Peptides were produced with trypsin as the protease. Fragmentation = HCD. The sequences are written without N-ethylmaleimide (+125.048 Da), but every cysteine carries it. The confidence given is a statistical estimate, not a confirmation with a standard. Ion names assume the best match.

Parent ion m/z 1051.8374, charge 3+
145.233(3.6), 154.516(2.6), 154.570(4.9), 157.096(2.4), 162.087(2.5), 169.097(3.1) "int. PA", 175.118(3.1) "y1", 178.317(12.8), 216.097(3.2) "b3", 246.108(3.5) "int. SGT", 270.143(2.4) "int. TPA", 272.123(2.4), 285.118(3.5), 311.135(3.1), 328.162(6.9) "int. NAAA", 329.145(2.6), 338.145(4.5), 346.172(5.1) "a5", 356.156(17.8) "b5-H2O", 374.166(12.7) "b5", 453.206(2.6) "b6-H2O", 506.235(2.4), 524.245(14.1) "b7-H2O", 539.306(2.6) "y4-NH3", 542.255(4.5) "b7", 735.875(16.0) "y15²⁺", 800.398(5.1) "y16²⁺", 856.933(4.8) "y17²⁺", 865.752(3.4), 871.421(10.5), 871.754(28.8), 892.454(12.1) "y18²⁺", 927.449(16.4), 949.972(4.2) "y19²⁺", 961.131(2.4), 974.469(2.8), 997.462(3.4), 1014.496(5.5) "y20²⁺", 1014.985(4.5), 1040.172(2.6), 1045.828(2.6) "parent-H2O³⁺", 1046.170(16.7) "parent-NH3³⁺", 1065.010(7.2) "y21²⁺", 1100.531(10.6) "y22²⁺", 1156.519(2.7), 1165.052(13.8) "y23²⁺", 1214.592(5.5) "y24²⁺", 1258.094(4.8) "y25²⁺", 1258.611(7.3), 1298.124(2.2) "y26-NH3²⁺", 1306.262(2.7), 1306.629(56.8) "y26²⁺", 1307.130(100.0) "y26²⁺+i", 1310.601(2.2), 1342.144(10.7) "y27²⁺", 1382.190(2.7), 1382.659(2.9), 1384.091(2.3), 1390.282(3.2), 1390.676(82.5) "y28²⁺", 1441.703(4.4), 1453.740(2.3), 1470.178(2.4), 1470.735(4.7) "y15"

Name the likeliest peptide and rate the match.
GASGTPAPSVEATEDALEPSNAAASSSAAPQRR, very strong

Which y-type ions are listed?
y1, y15, y16, y17, y18, y19, y20, y21, y22, y23, y24, y25, y26, y27 and y28.

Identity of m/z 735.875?
Assignment for m/z 735.875: y15²⁺, i.e. the last 15 residues (PSNAAASSSAAPQRR), charge 2+.

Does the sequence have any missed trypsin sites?
1, on the C-terminal side of R32.

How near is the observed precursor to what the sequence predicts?
Compared with the calculated m/z (1051.8396), the error amounts to -2.1 ppm.